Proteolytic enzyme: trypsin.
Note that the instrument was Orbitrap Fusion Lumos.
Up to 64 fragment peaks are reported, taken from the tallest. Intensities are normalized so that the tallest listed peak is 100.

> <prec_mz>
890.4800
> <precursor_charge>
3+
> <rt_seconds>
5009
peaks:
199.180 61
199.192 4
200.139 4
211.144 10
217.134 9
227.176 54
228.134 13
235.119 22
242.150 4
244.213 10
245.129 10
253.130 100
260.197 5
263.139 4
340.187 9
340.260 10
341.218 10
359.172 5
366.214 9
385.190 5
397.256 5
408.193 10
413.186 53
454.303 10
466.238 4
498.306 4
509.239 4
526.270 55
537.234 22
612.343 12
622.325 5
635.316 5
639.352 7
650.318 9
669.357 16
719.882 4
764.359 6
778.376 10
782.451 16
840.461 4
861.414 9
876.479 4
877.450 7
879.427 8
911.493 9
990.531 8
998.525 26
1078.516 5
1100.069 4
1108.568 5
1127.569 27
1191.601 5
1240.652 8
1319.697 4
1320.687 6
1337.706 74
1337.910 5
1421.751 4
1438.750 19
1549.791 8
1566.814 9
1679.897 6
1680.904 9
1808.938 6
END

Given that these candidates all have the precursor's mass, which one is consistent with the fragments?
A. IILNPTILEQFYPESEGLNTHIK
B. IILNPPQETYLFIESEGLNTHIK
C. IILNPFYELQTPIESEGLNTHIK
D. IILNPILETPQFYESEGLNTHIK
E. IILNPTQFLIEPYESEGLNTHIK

C fits best.

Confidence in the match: 99%
Peak identities:
* 199.180 = a2
* 200.139 = LN-CO internal
* 211.144 = PI internal
* 217.134 = PF-CO internal
* 227.176 = b2
* 228.134 = LN internal
* 242.150 = LQ internal
* 245.129 = PF internal
* 260.197 = y2
* 340.187 = PIE internal
* 340.260 = b3
* 341.218 = ILN internal
* 359.172 = NPF internal
* 397.256 = y3
* 408.193 = PFY internal
* 454.303 = b4
* 466.238 = LNTH internal
* 498.306 = y4
* 537.234 = PFYE internal
* 612.343 = y5
* 650.318 = PFYEL internal
* 669.357 = y12^2
* 719.882 = y13^2
* 778.376 = PFYELQ internal
* 782.451 = y7
* 911.493 = y8
* 990.531 = b8
* 998.525 = y9
* 1108.568 = y19^2
* 1127.569 = y10
* 1240.652 = y11
* 1319.697 = y12-H2O
* 1320.687 = y12-NH3
* 1337.706 = y12
* 1438.750 = y13
* 1549.791 = y14-NH3
* 1566.814 = y14
* 1679.897 = y15
* 1680.904 = y15+i
* 1808.938 = y16